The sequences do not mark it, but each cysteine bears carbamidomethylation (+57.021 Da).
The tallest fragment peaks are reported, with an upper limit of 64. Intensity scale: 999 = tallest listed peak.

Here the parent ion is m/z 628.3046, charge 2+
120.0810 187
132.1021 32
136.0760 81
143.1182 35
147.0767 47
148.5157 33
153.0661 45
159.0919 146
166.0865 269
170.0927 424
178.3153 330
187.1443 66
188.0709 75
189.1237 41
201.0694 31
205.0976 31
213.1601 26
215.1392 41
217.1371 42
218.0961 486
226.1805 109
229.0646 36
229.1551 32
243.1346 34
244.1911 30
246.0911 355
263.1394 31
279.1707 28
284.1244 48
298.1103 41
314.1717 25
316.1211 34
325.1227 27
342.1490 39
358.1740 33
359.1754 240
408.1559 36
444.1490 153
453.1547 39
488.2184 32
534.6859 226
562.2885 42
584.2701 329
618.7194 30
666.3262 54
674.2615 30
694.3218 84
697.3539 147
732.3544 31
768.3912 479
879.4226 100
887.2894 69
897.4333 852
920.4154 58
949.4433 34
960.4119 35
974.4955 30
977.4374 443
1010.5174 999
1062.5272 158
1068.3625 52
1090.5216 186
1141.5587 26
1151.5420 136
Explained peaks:
  1010.5174 y9
  897.4333 y8
  218.0961 a2
  768.3912 y7
  977.4374 b9
  246.0911 b2
  584.2701 y5
  166.0865 y1
  359.1754 b3
  120.0810 immonium F
  1090.5216 b10
  1062.5272 a10
  697.3539 y6
  879.4226 y8-H2O
  920.4154 b8
  215.1392 int(LE-CO)
  342.1490 b3-NH3
  229.0646 b2-NH3
  960.4119 b9-NH3
  949.4433 a9
  243.1346 int(LE)
  488.2184 b4
  279.1707 y2
  1141.5587 y10
  314.1717 int(LEA)
Likeliest peptide: NMLEALPEGLF, carrying a sodium ion in place of a proton (+21.982 Da) at an undetermined site, probability 90%
Protein match: Carboxypeptidase N subunit 2 (CPN2, P22792)
Observed mass: 1254.595 Da

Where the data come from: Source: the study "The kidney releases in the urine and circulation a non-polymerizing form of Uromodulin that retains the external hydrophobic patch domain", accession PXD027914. Species sampled: Homo sapiens. Conditions of this sample: method: Orbitrap Fusion Lumos, chymotrypsin digest, EThcD. Peptides were generated by digestion with chymotrypsin. The peptide ions were fragmented by HCD.